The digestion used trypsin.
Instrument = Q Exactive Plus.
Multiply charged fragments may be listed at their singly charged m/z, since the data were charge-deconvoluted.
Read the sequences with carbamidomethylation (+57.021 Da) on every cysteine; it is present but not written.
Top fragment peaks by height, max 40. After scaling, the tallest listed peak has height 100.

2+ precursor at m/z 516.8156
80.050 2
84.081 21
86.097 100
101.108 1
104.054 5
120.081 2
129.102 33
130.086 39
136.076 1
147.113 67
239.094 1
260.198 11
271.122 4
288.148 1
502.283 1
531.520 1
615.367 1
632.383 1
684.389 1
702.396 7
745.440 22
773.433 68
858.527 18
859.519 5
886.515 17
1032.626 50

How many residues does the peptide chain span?
Peptide length = 9 residues.

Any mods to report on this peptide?
No, there is none to report.

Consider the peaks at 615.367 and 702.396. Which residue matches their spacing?
Gap of 87.029 observed, consistent with residue mass 87.032 for serine (S).

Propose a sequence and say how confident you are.
MRITISAIK
Confidence in the match: firm

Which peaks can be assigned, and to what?
86.097 [imm. L/I], 773.433 [b7], 147.113 [y1], 1032.626 [p], 130.086 [y1-17], 129.102 [y1-18], 745.440 [a7], 84.081 [imm. K-17], 858.527 [a8], 886.515 [b8], 260.198 [y2], 702.396 [b6], 104.054 [imm. M], 271.122 [b2-17], 684.389 [b6-18], 615.367 [b5], 101.108 [imm. K], 288.148 [b2], 502.283 [b4]

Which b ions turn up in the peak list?
b2, b4, b5, b6, b7 and b8.